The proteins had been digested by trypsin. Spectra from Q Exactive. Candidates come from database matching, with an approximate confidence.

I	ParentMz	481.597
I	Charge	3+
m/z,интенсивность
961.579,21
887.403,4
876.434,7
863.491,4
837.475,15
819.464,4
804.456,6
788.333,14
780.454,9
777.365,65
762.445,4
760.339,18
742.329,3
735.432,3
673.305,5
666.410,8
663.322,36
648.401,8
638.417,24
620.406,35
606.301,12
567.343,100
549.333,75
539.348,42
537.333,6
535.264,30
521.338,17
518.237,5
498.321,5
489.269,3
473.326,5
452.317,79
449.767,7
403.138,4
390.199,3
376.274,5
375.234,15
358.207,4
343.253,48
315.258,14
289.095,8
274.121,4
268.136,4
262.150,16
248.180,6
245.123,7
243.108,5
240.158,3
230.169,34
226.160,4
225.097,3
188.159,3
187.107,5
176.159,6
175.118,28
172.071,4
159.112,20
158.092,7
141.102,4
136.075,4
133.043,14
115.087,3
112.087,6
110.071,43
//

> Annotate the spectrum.
567.343 b3; 452.317 a2; 549.333 b3-H2O; 777.365 y7; 343.253 b1; 110.071 immonium H; 539.348 a3; 663.322 y6; 230.169 intact tag; 535.264 y4; 175.118 y1; 638.417 a4; 159.112 internal-SV-CO; 760.339 y7-NH3; 262.150 y2; 375.234 y3; 837.475 b6; 133.043 immonium C(cam); 315.258 a1; 606.301 y5; 780.454 b5; 648.401 b4-H2O; 666.410 b4; 289.095 internal-GAC[+57.0215]; 245.123 y2-NH3; 876.434 y8; 158.092 y1-NH3; 112.087 immonium R-NH3; 518.237 y4-NH3; 243.108 internal-NGA; 187.107 internal-SV; 172.071 internal-NG; 762.445 b5-H2O; 274.121 internal-C[+57.0215]L; 268.136 y4²⁺; 819.464 b6-H2O; 403.138 internal-NGAC[+57.0215]; 358.207 y3-NH3; 225.097 internal-HS

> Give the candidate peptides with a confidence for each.
[+229.1629]-LHSVNGAC[+57.0215]LSR, probability 99%